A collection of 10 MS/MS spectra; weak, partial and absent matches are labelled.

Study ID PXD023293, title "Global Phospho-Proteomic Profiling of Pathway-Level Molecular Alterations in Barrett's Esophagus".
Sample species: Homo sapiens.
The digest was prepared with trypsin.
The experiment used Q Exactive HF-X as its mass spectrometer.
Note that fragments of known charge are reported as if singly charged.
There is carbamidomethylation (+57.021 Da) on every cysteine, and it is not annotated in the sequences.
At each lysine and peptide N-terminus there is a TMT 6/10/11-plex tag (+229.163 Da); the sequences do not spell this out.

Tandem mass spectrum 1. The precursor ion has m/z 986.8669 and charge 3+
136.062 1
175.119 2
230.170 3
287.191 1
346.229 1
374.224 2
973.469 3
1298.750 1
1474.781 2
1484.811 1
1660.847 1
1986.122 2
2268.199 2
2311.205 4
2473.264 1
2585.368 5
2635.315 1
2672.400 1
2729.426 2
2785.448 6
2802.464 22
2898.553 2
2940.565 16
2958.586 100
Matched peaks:
- 175.119: y1+
- 230.170: tag ion
- 287.191: b1+
- 346.229: a2+
- 374.224: b2+
- 973.469: y10+
- 1298.750: b9+
- 1474.781: y13+
- 1484.811: b11+
- 1660.847: y15+
- 1986.122: b14+
- 2585.368: y22+
- 2672.400: y23+
- 2958.586: prec+
Sequence: GSP[Oxidation]GP[Oxidation]QGVKGESGKP[Oxidation]GANGLSGER
How sure: 0.35
Lower-ranked matches: n/a
Observed mass: 2957.579 Da

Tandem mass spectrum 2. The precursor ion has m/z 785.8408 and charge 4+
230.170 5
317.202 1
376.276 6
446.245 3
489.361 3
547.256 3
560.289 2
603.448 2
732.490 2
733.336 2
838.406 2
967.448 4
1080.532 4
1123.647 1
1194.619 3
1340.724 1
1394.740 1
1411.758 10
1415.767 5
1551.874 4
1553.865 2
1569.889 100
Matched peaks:
- 230.170: tag ion
- 317.202: a1+
- 547.256: b3+
- 733.336: b4+
Sequence: DSDWPFCSDEDWNYKCPSGCR picked at isotope +1
How sure: 0.60
Lower-ranked matches: n/a
Observed mass: 3139.334 Da (M+1 peak)

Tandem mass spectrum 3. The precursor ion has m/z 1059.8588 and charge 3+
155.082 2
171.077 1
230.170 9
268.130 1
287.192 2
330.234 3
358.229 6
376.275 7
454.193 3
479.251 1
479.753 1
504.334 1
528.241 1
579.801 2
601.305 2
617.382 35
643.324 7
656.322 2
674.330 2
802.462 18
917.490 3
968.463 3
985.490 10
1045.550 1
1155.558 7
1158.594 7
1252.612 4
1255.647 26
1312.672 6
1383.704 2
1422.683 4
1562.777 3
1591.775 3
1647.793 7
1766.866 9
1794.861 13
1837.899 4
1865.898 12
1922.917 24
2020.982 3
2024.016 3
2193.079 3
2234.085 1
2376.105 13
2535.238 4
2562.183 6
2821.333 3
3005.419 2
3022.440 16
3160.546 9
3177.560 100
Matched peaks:
- 155.082: GP internal
- 171.077: P[Oxidation]G internal
- 230.170: tag ion
- 268.130: P[Oxidation]GP internal
- 287.192: b1+
- 330.234: a2+
- 358.229: b2+
- 376.275: y1+
- 454.193: PP[Oxidation]GAD internal
- 504.334: y3+
- 579.801: y10++
- 617.382: y4+
- 643.324: b5+
- 674.330: b12-H2O++
- 802.462: y6+
- 917.490: y7+
- 968.463: b8-NH3+
- 985.490: b8+
- 1045.550: y9+
- 1155.558: b10+
- 1158.594: y10+
- 1252.612: b11+
- 1255.647: y11+
- 1312.672: y12+
- 1383.704: y13+
- 1422.683: b13+
- 1647.793: b16+
- 1766.866: a17+
- 1794.861: b17+
- 1837.899: a18+
- 1865.898: b18+
- 1922.917: b19+
- 2193.079: y22+
- 2376.105: b24+
- 2535.238: y25+
- 3177.560: prec+
Sequence: GAP[Oxidation]GDRGEP[Oxidation]GPP[Oxidation]GPAGFAGPP[Oxidation]GADGQP[Oxidation]GAK
How sure: 0.75
Lower-ranked matches: n/a
Observed mass: 3176.555 Da

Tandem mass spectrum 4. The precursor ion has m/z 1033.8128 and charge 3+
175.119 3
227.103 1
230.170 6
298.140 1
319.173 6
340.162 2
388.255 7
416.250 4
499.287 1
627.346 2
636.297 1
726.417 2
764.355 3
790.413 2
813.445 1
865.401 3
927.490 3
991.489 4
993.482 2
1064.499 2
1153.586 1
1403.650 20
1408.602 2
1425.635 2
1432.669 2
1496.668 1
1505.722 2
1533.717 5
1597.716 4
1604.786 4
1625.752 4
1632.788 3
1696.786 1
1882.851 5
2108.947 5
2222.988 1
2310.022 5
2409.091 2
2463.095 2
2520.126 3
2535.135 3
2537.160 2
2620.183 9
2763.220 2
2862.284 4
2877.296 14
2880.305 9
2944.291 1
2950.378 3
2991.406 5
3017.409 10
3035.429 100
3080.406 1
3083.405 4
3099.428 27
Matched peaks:
- 175.119: y1+
- 230.170: tag ion
- 298.140: PEA internal
- 319.173: y3+
- 340.162: PGGQ internal
- 388.255: a1+
- 416.250: b1+
- 499.287: b2-CH4SO+
- 627.346: b3-CH4SO+
- 636.297: y6+
- 726.417: b4-CH4SO+
- 764.355: y8+
- 790.413: b4+
- 813.445: b5-CH4SO+
- 865.401: y9+
- 927.490: b6-CH4SO+
- 991.489: b6+
- 1064.499: y11+
- 1153.586: b8-CH4SO+
- 1403.650: y15+
- 1432.669: b11-CH4SO+
- 1496.668: b11+
- 1533.717: b12-CH4SO+
- 1597.716: b12+
- 1632.788: b13-CH4SO+
- 1696.786: b13+
- 1882.851: y20+
- 2108.947: y22+
- 2222.988: y23+
- 2310.022: y24+
- 2409.091: y25+
- 2520.126: y26-NH3+
- 2537.160: y26+
- 2620.183: y27-CH4SO+
- 3099.428: prec+
Sequence: WM[Oxidation]QVSNPEAGETVPGGQAQTGASTESGR plus a sodium ion in place of a proton (+21.982 Da), site not determined
How sure: 0.90
Lower-ranked matches: n/a
Observed mass: 3098.417 Da

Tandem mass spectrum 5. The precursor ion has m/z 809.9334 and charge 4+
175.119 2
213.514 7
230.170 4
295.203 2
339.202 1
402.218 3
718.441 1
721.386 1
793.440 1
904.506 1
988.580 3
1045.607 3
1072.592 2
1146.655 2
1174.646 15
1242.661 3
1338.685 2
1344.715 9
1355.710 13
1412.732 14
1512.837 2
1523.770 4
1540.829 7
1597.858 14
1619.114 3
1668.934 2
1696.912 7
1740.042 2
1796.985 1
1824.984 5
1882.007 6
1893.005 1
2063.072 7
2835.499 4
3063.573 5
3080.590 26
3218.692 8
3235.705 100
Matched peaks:
- 175.119: y1+
- 230.170: tag ion
- 295.203: y3++
- 402.218: b2+
- 718.441: y4+
- 721.386: b11++
- 904.506: y6+
- 988.580: b6+
- 1045.607: b7+
- 1072.592: y8+
- 1146.655: a8+
- 1174.646: b8+
- 1242.661: y10+
- 1338.685: y11-NH3+
- 1344.715: b10+
- 1355.710: y11+
- 1412.732: y12+
- 1512.837: a12+
- 1523.770: y13-NH3+
- 1540.829: b12+
- 1597.858: b13+
- 1668.934: a14+
- 1696.912: b14+
- 1796.985: a15+
- 1824.984: b15+
- 1882.007: b16+
- 1893.005: y17+
- 2063.072: y19+
- 2835.499: y25+
Sequence: GDTGAKGEP[Oxidation]GPVGVQGP[Oxidation]P[Oxidation]GPAGEEGKR
How sure: 0.75
Lower-ranked matches: n/a
Observed mass: 3235.704 Da

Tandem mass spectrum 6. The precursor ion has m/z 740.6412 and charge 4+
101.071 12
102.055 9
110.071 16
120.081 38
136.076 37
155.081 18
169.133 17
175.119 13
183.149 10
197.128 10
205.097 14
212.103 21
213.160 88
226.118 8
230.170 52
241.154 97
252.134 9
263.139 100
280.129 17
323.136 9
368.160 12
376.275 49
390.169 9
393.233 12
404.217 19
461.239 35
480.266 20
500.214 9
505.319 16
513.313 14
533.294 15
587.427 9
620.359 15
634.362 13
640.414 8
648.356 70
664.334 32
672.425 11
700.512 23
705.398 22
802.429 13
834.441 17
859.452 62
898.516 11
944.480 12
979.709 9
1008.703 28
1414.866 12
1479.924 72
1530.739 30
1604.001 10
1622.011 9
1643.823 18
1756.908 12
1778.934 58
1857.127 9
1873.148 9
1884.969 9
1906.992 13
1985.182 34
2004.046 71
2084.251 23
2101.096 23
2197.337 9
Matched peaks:
- 101.071: imm(Q)
- 102.055: imm(E)
- 136.076: imm(Y)
- 212.103: PGG internal
- 226.118: APG internal
- 230.170: tag ion
- 252.134: GPP internal
- 376.275: y1+
- 393.233: b1+
- 480.266: b2+
- 505.319: y2+
- 620.359: a4+
- 634.362: y3+
- 648.356: b4+
- 705.398: y4+
- 802.429: b6+
- 834.441: y5+
- 859.452: b7+
- 1530.739: b14+
- 1643.823: b15+
- 1756.908: b16+
- 1778.934: y13+
- 1884.969: b17+
- 1906.992: y15+
- 2004.046: y16+
- 2101.096: y17+
Sequence: YSPAPGGPPGAPTELLQQLEAEEK and a sodium ion in place of a proton (+21.982 Da), position not fixed by the fragments
How sure: 0.90
Lower-ranked matches: n/a
Observed mass: 2958.536 Da

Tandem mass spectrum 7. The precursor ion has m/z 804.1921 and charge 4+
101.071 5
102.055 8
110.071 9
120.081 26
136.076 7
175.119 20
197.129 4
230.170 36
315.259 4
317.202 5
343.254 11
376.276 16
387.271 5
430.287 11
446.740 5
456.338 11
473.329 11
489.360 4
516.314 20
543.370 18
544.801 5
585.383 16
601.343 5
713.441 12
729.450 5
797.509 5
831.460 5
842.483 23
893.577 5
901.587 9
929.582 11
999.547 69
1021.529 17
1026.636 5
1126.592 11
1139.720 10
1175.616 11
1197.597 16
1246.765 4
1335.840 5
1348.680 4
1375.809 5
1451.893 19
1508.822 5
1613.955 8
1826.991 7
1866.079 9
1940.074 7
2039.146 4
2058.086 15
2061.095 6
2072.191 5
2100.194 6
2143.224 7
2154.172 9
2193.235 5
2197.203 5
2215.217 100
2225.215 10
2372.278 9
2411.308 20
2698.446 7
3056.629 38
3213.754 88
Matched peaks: none
Sequence: no peptide assigned
Observed mass: 3212.739 Da

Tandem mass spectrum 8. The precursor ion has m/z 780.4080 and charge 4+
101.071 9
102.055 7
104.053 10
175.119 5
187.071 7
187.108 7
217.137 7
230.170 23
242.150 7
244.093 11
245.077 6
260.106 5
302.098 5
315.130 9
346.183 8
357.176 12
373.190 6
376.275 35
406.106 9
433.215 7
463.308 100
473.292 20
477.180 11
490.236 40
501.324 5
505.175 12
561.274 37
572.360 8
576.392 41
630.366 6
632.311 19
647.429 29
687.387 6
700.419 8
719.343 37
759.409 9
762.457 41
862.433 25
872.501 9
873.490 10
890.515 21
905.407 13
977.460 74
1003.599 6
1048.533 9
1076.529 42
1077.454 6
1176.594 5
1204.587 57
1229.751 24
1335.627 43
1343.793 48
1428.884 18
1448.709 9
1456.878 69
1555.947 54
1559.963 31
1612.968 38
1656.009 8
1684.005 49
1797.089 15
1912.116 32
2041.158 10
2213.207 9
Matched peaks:
- 102.055: imm(E)
- 175.119: y1+
- 187.071: EG internal
- 230.170: tag ion
- 242.150: GAL internal
- 245.077: DE internal
- 302.098: DEG internal
- 346.183: y4+
- 357.176: GALD internal
- 433.215: y5+
- 490.236: y6+
- 501.324: b3+
- 561.274: y7+
- 630.366: b4+
- 632.311: y8+
- 719.343: y9+
- 759.409: b5+
- 872.501: b6+
- 905.407: y11+
- 1077.454: y13+
- 1229.751: b7+
- 1343.793: b8+
- 1428.884: a9+
- 1456.878: b9+
- 1555.947: b10+
- 1612.968: b11+
- 1656.009: a12+
- 1684.005: b12+
- 1797.089: b13+
- 1912.116: b14+
- 2041.158: b15+
- 2213.207: b17+
Sequence: SIAEEIKNLVGALDEGDGESAAGSGGGR picked at isotope +1
How sure: 0.99
Lower-ranked matches: n/a
Monoisotopic mass: 3116.5991 Da | Observed mass: 3117.603 Da (M+1 peak)

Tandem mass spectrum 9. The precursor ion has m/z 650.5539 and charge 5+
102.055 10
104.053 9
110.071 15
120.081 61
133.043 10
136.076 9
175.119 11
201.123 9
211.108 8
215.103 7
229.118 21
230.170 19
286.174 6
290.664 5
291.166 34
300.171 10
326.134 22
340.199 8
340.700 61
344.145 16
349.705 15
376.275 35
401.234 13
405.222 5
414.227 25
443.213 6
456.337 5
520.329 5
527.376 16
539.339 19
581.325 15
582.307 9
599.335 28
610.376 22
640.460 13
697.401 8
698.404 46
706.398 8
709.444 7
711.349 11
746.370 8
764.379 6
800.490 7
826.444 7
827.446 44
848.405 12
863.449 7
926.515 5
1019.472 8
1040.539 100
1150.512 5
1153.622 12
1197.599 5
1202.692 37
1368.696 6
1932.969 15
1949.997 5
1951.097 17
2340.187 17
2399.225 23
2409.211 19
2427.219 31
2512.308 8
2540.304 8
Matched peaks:
- 102.055: imm(E)
- 120.081: imm(F)
- 136.076: imm(Y)
- 230.170: tag ion
- 376.275: y1+
- 539.339: y2+
- 610.376: y3+
- 706.398: b4+
- 709.444: y4+
- 1040.539: b15-NH3++
- 1197.599: b9+
- 2340.187: b17+
- 2399.225: a18+
- 2409.211: b18-H2O+
- 2427.219: b18+
- 2512.308: a19+
- 2540.304: b19+
Sequence: YLAEFATGN[Deamidated]DRKEAAENSLVAYK
How sure: 0.60
Lower-ranked matches: YLAEFATGNDRKEAAEN[Deamidated]SLVAYK (0.25)
Observed mass: 3247.733 Da

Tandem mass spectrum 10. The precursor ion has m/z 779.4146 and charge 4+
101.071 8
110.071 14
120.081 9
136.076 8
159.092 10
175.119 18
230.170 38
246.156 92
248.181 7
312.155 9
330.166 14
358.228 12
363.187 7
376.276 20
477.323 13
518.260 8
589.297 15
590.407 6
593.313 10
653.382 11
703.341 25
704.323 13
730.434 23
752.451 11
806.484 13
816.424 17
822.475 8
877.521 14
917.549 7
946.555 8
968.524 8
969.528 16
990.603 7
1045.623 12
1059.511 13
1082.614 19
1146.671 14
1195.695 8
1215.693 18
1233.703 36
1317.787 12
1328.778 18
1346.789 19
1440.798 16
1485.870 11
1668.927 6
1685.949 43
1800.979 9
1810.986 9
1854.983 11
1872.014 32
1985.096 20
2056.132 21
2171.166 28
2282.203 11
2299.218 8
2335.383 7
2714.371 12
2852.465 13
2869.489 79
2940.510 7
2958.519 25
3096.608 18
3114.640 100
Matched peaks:
- 101.071: imm(Q)
- 175.119: y1+
- 230.170: tag ion
- 246.156: y2+
- 358.228: b1+
- 518.260: b2+
- 589.297: b3+
- 703.341: b4+
- 816.424: b5+
- 1059.511: b7+
- 1485.870: y11+
- 1668.927: y13-NH3+
- 1685.949: y13+
- 1800.979: y14+
- 1854.983: y15-NH3+
- 1872.014: y15+
- 1985.096: y16+
- 2056.132: y17+
- 2171.166: y18+
- 2282.203: y19-NH3+
- 2299.218: y19+
- 2852.465: b22-NH3+
- 2869.489: b22+
- 2940.510: b23+
- 3114.640: prec+
Sequence: QCANLQN[Deamidated]AIADAEQRGELALKDAR
How sure: 0.95
Lower-ranked matches: n/a
Monoisotopic mass: 3113.6293 Da | Observed mass: 3113.629 Da